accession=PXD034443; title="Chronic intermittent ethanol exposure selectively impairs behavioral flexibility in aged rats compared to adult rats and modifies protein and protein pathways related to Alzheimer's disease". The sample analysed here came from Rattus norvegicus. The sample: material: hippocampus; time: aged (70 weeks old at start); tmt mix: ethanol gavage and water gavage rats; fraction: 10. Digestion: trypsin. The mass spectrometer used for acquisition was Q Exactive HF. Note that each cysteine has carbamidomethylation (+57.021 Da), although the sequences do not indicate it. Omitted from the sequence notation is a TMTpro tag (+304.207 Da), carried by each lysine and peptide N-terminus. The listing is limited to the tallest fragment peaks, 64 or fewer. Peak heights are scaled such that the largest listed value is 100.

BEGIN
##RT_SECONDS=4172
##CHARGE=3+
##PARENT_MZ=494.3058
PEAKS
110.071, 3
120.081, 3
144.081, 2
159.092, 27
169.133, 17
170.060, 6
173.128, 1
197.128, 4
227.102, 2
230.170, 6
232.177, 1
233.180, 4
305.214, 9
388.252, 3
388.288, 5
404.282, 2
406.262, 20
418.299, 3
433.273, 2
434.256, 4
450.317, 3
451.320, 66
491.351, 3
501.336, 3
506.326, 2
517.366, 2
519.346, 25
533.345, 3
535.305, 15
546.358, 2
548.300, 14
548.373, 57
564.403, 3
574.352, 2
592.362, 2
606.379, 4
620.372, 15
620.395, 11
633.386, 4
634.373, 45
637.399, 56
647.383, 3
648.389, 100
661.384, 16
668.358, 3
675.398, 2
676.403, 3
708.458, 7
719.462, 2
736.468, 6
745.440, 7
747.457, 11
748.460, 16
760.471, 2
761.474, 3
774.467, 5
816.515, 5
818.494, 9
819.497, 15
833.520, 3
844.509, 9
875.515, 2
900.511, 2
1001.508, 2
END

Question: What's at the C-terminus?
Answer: It is lysine (K).

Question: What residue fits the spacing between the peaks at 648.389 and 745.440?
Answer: The two peaks differ by 97.051; this matches proline (P), residue mass 97.053.

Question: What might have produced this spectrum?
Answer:
1. TLEPVWK (99%)

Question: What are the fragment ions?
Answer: imm. W 159.092 | internal PV-28 169.133 | internal PV 197.128 | internal EP 227.102 | whole tag 305.214 | b(1) 406.262 | y(1) 451.320 | a(2) 491.351 | b(2)-18 501.336 | b(2) 519.346 | y(2)-17 620.372 | a(3) 620.395 | y(2) 637.399 | b(3) 648.389 | y(3) 736.468 | b(4) 745.440 | a(5) 816.515 | y(4) 833.520 | b(5) 844.509

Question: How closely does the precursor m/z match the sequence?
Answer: We calculate m/z 494.3055, so the error is +0.6 ppm.